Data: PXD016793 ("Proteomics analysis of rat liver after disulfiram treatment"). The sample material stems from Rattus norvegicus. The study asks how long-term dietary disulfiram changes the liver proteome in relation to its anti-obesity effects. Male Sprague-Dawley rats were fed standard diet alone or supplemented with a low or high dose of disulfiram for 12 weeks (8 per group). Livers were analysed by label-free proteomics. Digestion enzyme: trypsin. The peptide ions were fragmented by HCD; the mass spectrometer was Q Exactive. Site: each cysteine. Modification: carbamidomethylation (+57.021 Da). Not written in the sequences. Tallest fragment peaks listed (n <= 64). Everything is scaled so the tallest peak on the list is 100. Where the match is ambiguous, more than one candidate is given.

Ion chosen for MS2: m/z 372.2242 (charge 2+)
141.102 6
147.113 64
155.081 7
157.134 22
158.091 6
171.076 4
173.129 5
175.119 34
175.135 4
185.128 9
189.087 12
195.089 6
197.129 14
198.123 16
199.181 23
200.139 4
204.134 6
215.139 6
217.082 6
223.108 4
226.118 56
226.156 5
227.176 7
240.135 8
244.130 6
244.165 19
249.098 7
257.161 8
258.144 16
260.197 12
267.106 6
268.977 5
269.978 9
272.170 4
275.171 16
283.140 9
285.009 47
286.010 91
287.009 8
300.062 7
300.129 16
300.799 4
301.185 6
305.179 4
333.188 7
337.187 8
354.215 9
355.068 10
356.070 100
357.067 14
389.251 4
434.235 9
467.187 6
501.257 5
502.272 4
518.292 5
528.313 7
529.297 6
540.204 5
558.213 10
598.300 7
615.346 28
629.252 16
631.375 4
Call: EKKGPGK
Probability correct: 0.50
Runners-up: KLNSPGK (0.10); another sequence or form (0.40)
Labelled peaks (top candidate):
147.113	y1
204.134	y2
240.135	b2-H2O
258.144	b2
301.185	y3